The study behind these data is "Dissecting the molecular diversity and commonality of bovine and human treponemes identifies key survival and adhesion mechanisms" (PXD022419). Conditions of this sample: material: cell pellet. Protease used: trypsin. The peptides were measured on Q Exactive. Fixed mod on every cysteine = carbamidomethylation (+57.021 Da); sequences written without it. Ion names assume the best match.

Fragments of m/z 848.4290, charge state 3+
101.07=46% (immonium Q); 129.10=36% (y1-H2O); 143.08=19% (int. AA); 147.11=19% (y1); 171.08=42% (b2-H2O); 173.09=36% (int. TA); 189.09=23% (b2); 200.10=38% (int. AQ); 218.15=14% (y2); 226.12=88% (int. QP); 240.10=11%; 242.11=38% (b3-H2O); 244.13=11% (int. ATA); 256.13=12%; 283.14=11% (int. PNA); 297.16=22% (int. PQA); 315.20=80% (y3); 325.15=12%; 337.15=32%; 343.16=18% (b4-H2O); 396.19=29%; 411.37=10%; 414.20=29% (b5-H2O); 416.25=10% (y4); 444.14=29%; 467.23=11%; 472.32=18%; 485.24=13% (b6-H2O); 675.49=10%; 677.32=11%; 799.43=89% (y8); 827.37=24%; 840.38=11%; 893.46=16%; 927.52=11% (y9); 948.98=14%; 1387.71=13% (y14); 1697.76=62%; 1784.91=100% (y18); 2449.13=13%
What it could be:
  STATAAQQPQATSSSAQKPNATTPAK | 90%
Modified residues: none; Theoretical neutral mass: 2542.2623 Da; Precursor error: +1.1 ppm; Explained intensity: 71%; Bond coverage: 9 of 25; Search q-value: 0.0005